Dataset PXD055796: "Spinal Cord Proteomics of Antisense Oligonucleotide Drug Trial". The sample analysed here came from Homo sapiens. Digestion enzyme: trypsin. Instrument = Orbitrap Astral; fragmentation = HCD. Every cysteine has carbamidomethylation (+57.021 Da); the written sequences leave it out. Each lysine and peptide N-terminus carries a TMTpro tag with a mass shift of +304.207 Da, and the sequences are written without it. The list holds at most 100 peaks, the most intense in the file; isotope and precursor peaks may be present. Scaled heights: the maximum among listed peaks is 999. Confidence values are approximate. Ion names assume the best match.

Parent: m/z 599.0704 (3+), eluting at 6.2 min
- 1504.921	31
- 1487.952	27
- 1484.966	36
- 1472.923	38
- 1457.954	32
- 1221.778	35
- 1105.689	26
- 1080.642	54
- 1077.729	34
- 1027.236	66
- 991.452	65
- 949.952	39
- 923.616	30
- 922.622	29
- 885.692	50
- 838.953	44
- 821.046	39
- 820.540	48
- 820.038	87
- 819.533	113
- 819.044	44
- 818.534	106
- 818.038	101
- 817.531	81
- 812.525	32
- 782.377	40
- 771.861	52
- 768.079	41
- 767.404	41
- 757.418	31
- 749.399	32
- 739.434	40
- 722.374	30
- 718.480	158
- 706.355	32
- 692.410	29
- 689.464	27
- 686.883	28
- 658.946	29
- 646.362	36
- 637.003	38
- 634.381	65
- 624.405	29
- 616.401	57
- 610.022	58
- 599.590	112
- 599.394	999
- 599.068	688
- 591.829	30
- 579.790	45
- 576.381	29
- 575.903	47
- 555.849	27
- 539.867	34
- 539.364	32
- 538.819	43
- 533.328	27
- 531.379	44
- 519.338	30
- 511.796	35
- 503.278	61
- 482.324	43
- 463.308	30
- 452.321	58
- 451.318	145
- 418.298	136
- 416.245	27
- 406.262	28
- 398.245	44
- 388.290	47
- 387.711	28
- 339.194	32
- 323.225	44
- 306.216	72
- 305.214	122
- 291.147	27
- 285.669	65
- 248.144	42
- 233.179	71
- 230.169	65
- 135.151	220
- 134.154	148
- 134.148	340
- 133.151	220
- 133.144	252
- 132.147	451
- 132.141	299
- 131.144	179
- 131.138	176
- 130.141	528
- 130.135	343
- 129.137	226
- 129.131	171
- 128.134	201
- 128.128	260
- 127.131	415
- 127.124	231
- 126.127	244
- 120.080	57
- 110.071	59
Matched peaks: 126.127 reporter ion; 127.124 reporter ion; 127.131 reporter ion; 128.128 reporter ion; 128.134 reporter ion; 129.131 reporter ion; 129.137 reporter ion; 130.135 reporter ion; 130.141 reporter ion; 131.138 reporter ion; 131.144 reporter ion; 132.141 reporter ion; 132.147 reporter ion; 133.144 reporter ion; 133.151 reporter ion; 134.148 reporter ion; 134.154 reporter ion; 135.151 reporter ion; 305.214 cleaved tag; 418.298 b1; 451.318 y1; 452.321 y1+i; 531.379 b2; 539.364 b4^2; 539.867 b4^2+i; 575.903 y5^2; 599.068 prec^3; 616.401 b6^2; 624.405 y6-NH3^2; 689.464 y7^2; 718.480 y4; 1077.729 b4
Rank 1: ILNKPGLK
Reliability: fairly high
Also possible: LLNKPGLK (very low)
Modified residues: only the fixed ones
Molecular formula: C65[13C]21H150N14[15N]6O19
Calculated monoisotopic mass: 1794.1913 Da
Mass error: -1.1 ppm
Precursor neutral mass: 1794.189 Da
Stretches of unproven order: P5-G6